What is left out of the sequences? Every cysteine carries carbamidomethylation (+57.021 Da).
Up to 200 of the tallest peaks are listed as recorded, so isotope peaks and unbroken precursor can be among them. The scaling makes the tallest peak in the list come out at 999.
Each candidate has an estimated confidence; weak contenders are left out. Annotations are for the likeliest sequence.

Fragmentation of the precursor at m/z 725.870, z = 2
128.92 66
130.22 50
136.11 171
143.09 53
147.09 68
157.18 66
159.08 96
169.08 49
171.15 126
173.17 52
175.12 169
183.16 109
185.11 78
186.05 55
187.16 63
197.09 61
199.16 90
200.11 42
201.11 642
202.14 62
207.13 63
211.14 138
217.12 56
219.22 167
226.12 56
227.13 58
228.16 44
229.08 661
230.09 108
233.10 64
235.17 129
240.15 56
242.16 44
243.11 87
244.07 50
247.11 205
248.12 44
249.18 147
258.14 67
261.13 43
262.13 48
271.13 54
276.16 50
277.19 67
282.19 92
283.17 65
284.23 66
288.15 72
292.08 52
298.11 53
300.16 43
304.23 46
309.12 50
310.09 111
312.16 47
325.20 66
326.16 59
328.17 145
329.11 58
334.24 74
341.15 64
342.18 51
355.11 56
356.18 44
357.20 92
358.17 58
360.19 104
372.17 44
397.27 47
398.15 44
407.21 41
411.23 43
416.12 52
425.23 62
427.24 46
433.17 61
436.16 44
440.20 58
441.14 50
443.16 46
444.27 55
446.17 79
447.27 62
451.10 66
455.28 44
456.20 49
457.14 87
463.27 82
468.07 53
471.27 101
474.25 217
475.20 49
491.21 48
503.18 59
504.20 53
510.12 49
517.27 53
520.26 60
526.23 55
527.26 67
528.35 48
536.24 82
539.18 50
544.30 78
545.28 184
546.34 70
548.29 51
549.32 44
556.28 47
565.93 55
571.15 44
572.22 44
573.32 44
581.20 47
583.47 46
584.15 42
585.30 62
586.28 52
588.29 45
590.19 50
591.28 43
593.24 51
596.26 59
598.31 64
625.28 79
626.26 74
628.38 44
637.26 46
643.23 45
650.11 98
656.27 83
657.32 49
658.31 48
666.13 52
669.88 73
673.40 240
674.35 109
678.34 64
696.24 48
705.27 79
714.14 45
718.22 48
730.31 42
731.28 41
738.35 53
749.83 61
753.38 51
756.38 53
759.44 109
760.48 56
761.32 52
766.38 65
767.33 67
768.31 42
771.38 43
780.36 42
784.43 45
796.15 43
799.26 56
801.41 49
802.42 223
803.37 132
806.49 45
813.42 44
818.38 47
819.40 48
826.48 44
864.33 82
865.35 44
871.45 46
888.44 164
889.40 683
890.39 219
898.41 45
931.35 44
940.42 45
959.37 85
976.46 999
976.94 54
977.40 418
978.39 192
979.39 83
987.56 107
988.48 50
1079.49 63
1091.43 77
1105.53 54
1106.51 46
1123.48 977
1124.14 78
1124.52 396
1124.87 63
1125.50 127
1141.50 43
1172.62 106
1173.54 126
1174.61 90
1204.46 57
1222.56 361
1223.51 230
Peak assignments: 159.08 immonium W, 175.12 y1, 201.11 a2, 211.14 b2-H2O, 229.08 b2, 288.15 y2, 300.16 a3, 310.09 b3-H2O, 328.17 b3, 457.14 b4-H2O or y3-NH3, 474.25 y3, 544.30 b5-H2O, 545.28 y4, 546.34 y4 13C, 656.27 y5-NH3, 673.40 y5, 674.35 y5 13C, 802.42 y6, 803.37 y6 13C, 871.45 y7-H2O, 888.44 b8-H2O, 889.40 y7, 890.39 y7 13C, 959.37 b9-H2O, 976.46 y8, 1105.53 y9-H2O, 1123.48 y9, 1222.56 y10, 1223.51 y10 13C
Top hit: EVVFSSEQAWLR
Chance of being right: 99%
Formula: C66H99N17O20; Calculated monoisotopic mass: 1449.7252 Da; Matched intensity: 39%; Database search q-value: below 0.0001; From protein: Methyltransferase type 11 (Tery_3236, Q10ZH3); Location: 17-28; Measured neutral mass: 1449.725 Da; Residues whose order the peaks leave open: E1-V2

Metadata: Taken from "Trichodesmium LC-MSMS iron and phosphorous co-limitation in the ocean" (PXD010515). The specimen is from Trichodesmium erythraeum IMS101. Sample details: strain: IMS101. The protease used was trypsin. For these measurements the instrument was Orbitrap Fusion. Fragment masses are of low resolution, good to about 0.5 m/z.